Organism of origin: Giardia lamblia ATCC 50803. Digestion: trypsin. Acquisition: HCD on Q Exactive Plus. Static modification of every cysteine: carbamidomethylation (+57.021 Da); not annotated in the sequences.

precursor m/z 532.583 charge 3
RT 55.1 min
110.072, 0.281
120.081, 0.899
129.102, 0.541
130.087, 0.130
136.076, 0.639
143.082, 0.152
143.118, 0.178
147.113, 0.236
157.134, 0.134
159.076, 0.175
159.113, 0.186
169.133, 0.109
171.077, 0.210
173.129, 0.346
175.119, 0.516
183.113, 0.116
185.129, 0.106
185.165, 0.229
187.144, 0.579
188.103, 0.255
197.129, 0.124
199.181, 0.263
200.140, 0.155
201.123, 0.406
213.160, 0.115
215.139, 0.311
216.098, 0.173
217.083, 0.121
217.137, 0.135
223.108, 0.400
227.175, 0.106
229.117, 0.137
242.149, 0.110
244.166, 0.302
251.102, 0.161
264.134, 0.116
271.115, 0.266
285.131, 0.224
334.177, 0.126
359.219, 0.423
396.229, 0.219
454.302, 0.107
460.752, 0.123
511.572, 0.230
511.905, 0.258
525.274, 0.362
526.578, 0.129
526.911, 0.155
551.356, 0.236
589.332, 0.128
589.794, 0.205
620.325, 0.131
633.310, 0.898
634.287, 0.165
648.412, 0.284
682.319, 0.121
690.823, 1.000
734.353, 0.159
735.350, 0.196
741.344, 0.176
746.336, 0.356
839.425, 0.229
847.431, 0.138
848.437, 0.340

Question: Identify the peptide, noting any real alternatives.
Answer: NTDSEEELREAFR
Est. probability: 99%

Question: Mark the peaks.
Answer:
* 690.82 = y11^2+
* 120.08 = F immonium
* 633.31 = y10^2+
* 175.12 = y1
* 525.27 = y8^2+
* 188.10 = a2
* 396.23 = y6^2+
* 589.79 = y9^2+
* 741.34 = y12^2+
* 216.10 = b2
* 526.91 = p-NH3^3+
* 526.58 = p-H2O^3+
* 460.75 = y7^2+

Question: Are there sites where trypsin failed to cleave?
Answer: The number of missed sites is 1: after R9.